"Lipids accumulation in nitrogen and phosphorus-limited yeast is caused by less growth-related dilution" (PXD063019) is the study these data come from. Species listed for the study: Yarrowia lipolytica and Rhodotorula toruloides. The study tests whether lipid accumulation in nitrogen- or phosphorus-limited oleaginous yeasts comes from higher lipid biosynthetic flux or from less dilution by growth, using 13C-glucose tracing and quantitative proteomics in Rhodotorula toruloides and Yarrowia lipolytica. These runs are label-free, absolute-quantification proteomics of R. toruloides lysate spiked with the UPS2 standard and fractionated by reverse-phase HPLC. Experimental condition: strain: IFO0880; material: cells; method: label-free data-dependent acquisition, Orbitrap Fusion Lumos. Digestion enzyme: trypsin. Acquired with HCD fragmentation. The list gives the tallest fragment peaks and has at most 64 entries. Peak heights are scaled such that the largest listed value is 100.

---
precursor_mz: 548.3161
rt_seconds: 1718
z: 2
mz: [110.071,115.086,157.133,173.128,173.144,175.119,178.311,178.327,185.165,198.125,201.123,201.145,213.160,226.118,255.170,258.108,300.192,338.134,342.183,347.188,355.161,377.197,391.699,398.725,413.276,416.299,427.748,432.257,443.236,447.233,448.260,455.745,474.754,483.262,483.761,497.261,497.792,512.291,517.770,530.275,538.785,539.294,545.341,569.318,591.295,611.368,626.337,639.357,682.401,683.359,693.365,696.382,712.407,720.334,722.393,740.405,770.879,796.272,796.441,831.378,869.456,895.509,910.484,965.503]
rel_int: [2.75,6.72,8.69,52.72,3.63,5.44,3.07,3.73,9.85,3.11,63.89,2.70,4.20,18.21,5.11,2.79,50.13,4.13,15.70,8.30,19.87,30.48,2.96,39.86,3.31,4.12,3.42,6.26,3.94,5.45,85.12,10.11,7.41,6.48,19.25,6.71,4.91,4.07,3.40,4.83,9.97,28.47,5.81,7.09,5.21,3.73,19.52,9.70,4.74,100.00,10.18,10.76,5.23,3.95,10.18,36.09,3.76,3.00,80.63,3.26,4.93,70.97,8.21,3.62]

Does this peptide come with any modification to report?
No, there is none to report.

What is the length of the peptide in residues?
Length: 11 residues.

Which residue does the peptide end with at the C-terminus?
Arginine, written R.

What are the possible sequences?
{"TVVIGGHSVAR": "very high, 99%"}

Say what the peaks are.
H immonium (110.071), a2 (173.128), y1 (175.119), int(VI-CO) (185.165), b2 (201.123), int(VI) (213.160), b3 (300.192), y7++ (342.183), y8++ (398.725), b4 (413.276), y4 (432.257), y9++ (448.260), y10++ (497.792), y5 (569.318), y6 (626.337), y7 (683.359), y8 (796.441), y9 (895.509)